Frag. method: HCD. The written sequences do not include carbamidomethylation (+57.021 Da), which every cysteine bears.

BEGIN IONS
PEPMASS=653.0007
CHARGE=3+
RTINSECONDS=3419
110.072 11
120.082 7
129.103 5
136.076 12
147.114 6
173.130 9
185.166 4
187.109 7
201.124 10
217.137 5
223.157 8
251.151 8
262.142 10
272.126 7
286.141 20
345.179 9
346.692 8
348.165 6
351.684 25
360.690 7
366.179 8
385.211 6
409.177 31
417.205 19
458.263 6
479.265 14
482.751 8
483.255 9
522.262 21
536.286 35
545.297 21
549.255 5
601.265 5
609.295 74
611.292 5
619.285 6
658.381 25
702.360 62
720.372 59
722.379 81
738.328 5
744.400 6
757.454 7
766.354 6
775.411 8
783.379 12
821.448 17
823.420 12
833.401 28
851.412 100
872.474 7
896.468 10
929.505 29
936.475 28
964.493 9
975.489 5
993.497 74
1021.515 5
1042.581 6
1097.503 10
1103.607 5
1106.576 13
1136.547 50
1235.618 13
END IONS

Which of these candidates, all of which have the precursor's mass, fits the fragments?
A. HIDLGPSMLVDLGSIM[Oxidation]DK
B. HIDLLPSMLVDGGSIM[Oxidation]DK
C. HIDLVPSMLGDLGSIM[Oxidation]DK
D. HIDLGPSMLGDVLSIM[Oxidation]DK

It's D: HIDLGPSMLGDVLSIM[Oxidation]DK. b and y ion matches: 16 for A, 8 for B, 8 for C and 22 for D.

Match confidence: very strong, 99%
Fragment ions: 110.072 [Imm-H]; 129.103 [y1-H2O]; 147.114 [y1]; 173.130 [int. LS-CO]; 201.124 [int. LS]; 223.157 [a2]; 251.151 [b2]; 262.142 [y2]; 272.126 [int. GDV]; 286.141 [int. DLG]; 345.179 [y3-CH4SO]; 348.165 [b3-H2O]; 351.684 [b7-H2O++]; 360.690 [b7++]; 366.179 [b3]; 385.211 [int. LGDV]; 409.177 [y3]; 417.205 [b8-H2O++]; 458.263 [y4-CH4SO]; 479.265 [b4]; 482.751 [b9++]; 483.255 [b9++ 13C]; 522.262 [y4]; 536.286 [b5]; 545.297 [y5-CH4SO]; 601.265 [int. PSMLGD]; 609.295 [y5]; 658.381 [y6-CH4SO]; 702.360 [b7-H2O]; 720.372 [b7]; 722.379 [y6]; 757.454 [y7-CH4SO]; 821.448 [y7]; 823.420 [a8]; 833.401 [b8-H2O]; 851.412 [b8]; 872.474 [y8-CH4SO]; 929.505 [y9-CH4SO]; 936.475 [y8]; 964.493 [b9]; 975.489 [y9-H2O]; 993.497 [y9]; 1021.515 [b10]; 1042.581 [y10-CH4SO]; 1106.576 [y10]; 1136.547 [b11]; 1235.618 [b12]